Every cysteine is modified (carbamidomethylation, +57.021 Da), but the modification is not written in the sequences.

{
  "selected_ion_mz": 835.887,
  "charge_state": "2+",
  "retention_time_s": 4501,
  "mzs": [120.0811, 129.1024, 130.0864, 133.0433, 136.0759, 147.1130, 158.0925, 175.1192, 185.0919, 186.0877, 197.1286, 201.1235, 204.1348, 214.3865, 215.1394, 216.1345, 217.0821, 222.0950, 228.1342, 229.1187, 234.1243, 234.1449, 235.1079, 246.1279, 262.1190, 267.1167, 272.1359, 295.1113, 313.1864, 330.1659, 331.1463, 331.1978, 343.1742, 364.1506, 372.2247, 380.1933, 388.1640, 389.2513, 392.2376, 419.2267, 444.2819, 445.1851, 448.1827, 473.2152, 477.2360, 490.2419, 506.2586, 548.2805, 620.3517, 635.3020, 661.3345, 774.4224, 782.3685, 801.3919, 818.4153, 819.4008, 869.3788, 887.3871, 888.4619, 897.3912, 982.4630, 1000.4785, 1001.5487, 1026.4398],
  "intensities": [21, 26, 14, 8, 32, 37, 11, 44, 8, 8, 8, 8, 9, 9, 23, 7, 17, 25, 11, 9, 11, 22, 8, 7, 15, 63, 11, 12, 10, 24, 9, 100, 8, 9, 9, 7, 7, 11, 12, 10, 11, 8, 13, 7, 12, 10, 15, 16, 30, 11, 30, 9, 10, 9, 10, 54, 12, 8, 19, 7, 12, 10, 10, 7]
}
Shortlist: {"MYGGTCINIGCIPSK": 0.99}
Calculated monoisotopic mass: 1669.7626 Da; Backbone bonds with an ion: 9 of 14; Stretches of unproven order: M1-Y2, G3-C6, G10-C11
Peak annotations:
- 147.1130: y1
- 234.1449: y2
- 331.1978: y3
- 444.2819: y4
- 661.3345: y6
- 774.4224: y7
- 888.4619: y8
- 1001.5487: y9
- 295.1113: b2
- 129.1024: y1-H2O
- 130.0864: y1-NH3
- 216.1345: y2-H2O
- 313.1864: y3-H2O
- 267.1167: a2
- 331.1463: int IGC
- 388.1640: int CIN
- 445.1851: int NIGC
- 133.0433: Imm-C(cam)
- 136.0759: Imm-Y

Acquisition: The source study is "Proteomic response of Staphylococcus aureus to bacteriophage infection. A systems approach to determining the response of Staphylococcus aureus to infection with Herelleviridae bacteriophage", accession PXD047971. The sample originates from Staphylococcus aureus. The digest was prepared with trypsin. The mass spectrometer was Q Exactive HF.